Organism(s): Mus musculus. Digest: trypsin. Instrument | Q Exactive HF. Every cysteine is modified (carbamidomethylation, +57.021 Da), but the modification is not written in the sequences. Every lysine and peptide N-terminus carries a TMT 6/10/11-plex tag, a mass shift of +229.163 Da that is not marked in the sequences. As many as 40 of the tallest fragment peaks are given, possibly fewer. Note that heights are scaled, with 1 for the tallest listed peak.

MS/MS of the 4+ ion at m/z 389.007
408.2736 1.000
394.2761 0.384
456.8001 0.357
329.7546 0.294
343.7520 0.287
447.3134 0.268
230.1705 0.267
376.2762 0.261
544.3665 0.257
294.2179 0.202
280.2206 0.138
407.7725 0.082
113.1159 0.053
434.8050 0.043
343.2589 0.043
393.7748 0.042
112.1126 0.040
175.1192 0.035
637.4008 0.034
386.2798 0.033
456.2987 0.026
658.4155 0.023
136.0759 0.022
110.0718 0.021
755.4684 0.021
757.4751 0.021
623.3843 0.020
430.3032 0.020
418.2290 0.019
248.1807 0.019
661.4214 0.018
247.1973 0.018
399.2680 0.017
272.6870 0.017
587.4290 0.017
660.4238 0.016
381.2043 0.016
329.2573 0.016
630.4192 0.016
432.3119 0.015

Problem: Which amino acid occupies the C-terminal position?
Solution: Lysine (K)

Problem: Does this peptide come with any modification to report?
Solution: No, nothing to report.

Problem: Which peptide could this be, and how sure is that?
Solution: KVEPPPAK
Confidence: 98%
Next best: -

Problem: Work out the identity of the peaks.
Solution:
- y1, 376.28
- y2, 447.31
- y3, 544.37
- y3^2, 272.69
- b1, 587.43
- b1^2, 294.22
- b2^2, 343.75
- b3^2, 408.27
- b4^2, 456.80
- b3-H2O^2, 399.27
- cleaved tag, 230.17

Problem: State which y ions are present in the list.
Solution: y1, y2 and y3.